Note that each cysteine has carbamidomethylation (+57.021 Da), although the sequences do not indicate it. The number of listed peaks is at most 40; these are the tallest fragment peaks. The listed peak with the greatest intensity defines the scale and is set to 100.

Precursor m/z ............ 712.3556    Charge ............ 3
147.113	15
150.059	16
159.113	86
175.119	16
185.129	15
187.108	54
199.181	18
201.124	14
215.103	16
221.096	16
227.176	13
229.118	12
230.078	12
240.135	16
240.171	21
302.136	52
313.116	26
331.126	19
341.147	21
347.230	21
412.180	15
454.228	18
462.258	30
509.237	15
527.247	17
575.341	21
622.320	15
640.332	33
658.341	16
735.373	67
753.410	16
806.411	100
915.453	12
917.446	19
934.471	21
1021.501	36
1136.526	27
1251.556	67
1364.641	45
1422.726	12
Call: SVDVGSIILDDSQACIDSIK (prob. 99%)
PTMs: only the fixed ones
Calculated monoisotopic mass: 2134.0464 Da
Intensity explained: 80%
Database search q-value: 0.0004
Protein: DEAD/DEAH box helicase family protein (HWQ14_10605, A0A7H8UE78)
Protein's organism: Enterobacter cloacae
Neutral mass: 2134.045 Da
Fragment assignments:
806.411 → y7
159.113 → a2
735.373 → y6
1251.556 → y11
187.108 → b2
302.136 → b3
1364.641 → y12
1021.501 → y9
640.332 → b7-H2O
462.258 → y4
1136.526 → y10
313.116 → internal DSQ-H2O
575.341 → y5
934.471 → y8
347.230 → y3
331.126 → internal DSQ
917.446 → y8-NH3
199.181 → internal II-CO
527.247 → b6-H2O
658.341 → b7
753.410 → b8-H2O
215.103 → internal VD
147.113 → y1
201.124 → internal SI
227.176 → internal II
229.118 → internal LD

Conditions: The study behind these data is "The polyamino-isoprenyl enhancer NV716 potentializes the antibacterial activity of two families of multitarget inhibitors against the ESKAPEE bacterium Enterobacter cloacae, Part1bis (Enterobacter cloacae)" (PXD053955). Organism: Enterobacter cloacae. Sample conditions: strain: ATCC 23355; material: cell lysate; extract: streptavidin enrichment of click-labelled proteins. The proteins had been digested by trypsin. The data come from Q Exactive Plus. Note that fragments of known charge are reported as if singly charged.